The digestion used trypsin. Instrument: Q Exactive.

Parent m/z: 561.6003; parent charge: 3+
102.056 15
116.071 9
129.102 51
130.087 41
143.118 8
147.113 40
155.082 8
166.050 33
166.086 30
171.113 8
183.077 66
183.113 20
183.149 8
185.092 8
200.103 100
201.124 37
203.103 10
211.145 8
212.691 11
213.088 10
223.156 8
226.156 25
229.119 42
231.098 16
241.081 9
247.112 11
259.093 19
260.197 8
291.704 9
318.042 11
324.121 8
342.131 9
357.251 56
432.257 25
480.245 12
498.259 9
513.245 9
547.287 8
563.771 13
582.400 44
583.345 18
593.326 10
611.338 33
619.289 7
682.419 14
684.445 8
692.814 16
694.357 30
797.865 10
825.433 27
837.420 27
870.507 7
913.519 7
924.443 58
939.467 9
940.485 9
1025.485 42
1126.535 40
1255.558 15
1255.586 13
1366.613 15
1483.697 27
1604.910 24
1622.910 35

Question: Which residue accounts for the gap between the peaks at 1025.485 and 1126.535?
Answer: The two peaks differ by 101.050; this matches threonine (T), residue mass 101.048.

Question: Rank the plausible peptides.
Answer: AQVEETTSE(+14.02)FDREK
Certainty: 0.90
Next best: n/a

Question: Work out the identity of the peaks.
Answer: y1+ = 147.113 | y3+ = 432.257 | y4+ = 547.287 | y5+ = 694.357 | y6+ = 837.420 | y7+ = 924.443 | y8+ = 1025.485 | y8++ = 513.245 | y9+ = 1126.535 | y9++ = 563.771 | y10+ = 1255.586 | y11++ = 692.814 | y12+ = 1483.697 | b2+ = 200.103 | y1-H2O+ = 129.102 | y1-NH3+ = 130.087 | y10-H2O++ = 619.289 | y11-H2O+ = 1366.613 | y13-NH3++ = 797.865 | b2-NH3+ = 183.077 | internal TT-H2O = 185.092 | internal VE-CO = 201.124 | internal TT = 203.103 | internal ET-H2O = 213.088 | internal VE = 229.119 | internal ET = 231.098 | internal EE-H2O = 241.081 | internal EE = 259.093 | immonium E = 102.056

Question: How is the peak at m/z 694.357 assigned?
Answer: What appears at m/z 694.357 is y5+, namely the last 5 residues (FDREK), charge 1+.

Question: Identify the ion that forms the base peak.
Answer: m/z 200.103, ion b2+, the first 2 residues (AQ), charge 1+.

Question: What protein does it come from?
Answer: Chaperonin GroEL (groEL, P28598), residues 349 to 362.